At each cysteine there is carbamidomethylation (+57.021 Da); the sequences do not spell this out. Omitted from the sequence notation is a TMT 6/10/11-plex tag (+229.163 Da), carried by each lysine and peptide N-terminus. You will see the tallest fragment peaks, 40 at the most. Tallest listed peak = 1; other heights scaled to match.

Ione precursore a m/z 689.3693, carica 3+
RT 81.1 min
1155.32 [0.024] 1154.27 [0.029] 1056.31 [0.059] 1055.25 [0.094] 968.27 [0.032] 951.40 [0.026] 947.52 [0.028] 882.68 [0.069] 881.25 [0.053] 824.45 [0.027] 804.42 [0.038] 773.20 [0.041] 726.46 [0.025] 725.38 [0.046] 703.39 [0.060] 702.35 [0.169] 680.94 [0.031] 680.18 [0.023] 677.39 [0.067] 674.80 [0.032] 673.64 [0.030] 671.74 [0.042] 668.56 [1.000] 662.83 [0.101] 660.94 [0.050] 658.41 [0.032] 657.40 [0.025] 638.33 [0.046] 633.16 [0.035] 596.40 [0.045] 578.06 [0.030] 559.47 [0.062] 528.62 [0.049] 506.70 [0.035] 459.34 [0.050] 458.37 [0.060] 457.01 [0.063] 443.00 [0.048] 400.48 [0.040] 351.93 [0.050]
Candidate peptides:
* DIPM(ox)PLVSSGVEHGNLR, probability 0.99
Mods: oxidation on M4
Formula: C86[13C]4H149N24[15N]O28S
Calculated mass: 2065.0829 Da
Mass error: +1.5 ppm
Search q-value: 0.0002
Protein match: Elongator complex protein 3 (ELP3, Q9H9T3)
Position in protein: 368-384
Measured neutral mass: 2065.086 Da
Peak identities: 458.37 = b2; 596.40 = y5; 662.83 = b11-H2O^2+ or b11-NH3^2+; 702.35 = b4; 703.39 = b4 iso1; 725.38 = y6; 726.46 = y6 iso1; 804.42 = b13^2+; 824.45 = y7; 1055.25 = y10; 1056.31 = y10 iso1

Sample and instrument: Species of origin: Homo sapiens. Conditions of this sample: run type: fraction series; material: hiPSC-derived pancreatic endocrine cells and adult pancreatic islets (mixed in TMT pool); extract: basic pH reversed-phase peptide fraction. Peptides were produced with trypsin as the protease. Setup: Orbitrap Fusion, CID. Fragment m/z values are accurate only to about 0.5.